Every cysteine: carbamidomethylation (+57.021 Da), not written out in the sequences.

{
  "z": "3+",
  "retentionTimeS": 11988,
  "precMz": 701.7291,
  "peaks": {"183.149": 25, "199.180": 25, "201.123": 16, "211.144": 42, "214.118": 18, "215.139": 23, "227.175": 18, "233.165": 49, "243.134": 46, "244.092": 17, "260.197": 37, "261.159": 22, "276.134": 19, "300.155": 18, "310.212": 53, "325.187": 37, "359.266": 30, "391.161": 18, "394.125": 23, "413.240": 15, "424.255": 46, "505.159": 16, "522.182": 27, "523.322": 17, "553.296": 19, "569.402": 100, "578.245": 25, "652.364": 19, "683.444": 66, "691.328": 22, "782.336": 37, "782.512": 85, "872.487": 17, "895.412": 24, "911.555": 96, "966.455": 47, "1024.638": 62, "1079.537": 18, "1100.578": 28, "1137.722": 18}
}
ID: LFQDYDLALLEVNPLVIK, near certain
Modified residues: none; Formula: C100H159N21O28; Share of listed intensity explained: 87%; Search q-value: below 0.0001; From protein: Succinate--CoA ligase [ADP-forming] subunit beta (sucC, P53593); Location: 187-204; Taxon: Pseudomonas aeruginosa
Matched peaks:
m/z 260.197: y2
m/z 359.266: y3
m/z 569.402: y5
m/z 683.444: y6
m/z 782.512: y7
m/z 911.555: y8
m/z 1024.638: y9
m/z 1137.722: y10
m/z 261.159: b2
m/z 782.336: b6
m/z 895.412: b7
m/z 966.455: b8
m/z 1079.537: b9
m/z 233.165: a2
m/z 183.149: int PL-28
m/z 199.180: int LL-28
m/z 211.144: int PL
m/z 214.118: int VN
m/z 215.139: int LE-28
m/z 227.175: int LL
m/z 243.134: int LE
m/z 244.092: int QD
m/z 276.134: int FQ
m/z 300.155: int DLA
m/z 310.212: int PLV
m/z 325.187: int NPL
m/z 391.161: int FQD
m/z 394.125: int DYD
m/z 413.240: int DLAL
m/z 424.255: int VNPL
m/z 522.182: int QDYD

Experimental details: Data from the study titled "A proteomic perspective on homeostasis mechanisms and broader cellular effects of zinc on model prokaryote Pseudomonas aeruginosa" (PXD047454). In terms of species, the sample is from Pseudomonas aeruginosa PAO1. Sample details: material: cells; medium: M9 minimal medium; time: 16 h (mid-log phase). Protein cleavage by trypsin. Acquisition was done on Q Exactive.